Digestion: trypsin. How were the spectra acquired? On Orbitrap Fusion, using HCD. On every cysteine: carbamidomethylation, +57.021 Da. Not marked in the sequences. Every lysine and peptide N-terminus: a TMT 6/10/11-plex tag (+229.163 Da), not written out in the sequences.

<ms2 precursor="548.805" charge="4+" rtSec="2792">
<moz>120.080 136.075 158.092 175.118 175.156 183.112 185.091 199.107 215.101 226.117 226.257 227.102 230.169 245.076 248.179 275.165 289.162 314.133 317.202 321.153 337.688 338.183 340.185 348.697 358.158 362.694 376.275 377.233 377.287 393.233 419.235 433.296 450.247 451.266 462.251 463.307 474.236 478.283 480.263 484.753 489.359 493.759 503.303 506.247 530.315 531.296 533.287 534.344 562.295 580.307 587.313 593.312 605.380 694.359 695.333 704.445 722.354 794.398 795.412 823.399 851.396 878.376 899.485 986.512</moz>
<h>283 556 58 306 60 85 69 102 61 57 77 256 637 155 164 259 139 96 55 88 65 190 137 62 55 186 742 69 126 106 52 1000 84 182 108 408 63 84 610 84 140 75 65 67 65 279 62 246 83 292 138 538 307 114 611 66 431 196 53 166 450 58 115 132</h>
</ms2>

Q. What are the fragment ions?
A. y1 +K = 376.28, y2 +S = 463.31, y3 +A = 534.34, y4 +A = 605.38, y5 +V = 704.45, b1 +Y = 393.23, b2 +S = 480.26, b6 = 899.49, b7 +S = 986.51, b2-18 = 462.25, SPE internal = 314.13, PEL internal = 340.19, immonium Y = 136.08, cleaved tag = 230.17

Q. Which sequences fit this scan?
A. YSPPPQSPELYVAASK - 99%

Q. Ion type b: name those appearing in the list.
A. b1, b2, b6 and b7.